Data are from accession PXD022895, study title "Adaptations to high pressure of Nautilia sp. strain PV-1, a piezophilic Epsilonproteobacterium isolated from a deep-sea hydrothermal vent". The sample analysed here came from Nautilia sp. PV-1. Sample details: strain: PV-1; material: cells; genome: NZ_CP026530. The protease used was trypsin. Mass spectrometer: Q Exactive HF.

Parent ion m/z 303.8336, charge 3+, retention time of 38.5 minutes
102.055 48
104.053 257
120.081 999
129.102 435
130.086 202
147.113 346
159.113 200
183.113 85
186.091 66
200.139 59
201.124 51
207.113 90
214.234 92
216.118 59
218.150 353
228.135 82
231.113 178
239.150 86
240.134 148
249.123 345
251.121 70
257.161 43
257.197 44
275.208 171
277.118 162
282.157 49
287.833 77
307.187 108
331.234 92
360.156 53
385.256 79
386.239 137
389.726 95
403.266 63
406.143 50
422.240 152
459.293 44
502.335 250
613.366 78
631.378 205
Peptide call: MFEVQKK
How sure: confident
Modifications: none; Precursor error: -0.0 ppm; Bond coverage: 6 of 6; Protein match: Large ribosomal subunit protein uL5 (rplE, B9L6M1); Position in protein: 1-7; Observed mass: 908.479 Da; Residues whose order the peaks leave open: none
What each peak is: 102.055 (imm. E), 104.053 (imm. M), 120.081 (imm. F), 129.102 (y(1)-H2O), 130.086 (y(1)-NH3), 147.113 (y(1)), 200.139 (internal VQ-CO), 228.135 (internal VQ), 249.123 (internal FE-CO), 251.121 (a(2)), 257.161 (internal QK), 257.197 (y(2)-H2O), 275.208 (y(2)), 277.118 (internal FE), 307.187 (y(5)-H2O 2+), 385.256 (y(3)-H2O), 386.239 (y(3)-NH3), 389.726 (y(6) 2+), 403.266 (y(3)), 502.335 (y(4)), 613.366 (y(5)-H2O), 631.378 (y(5))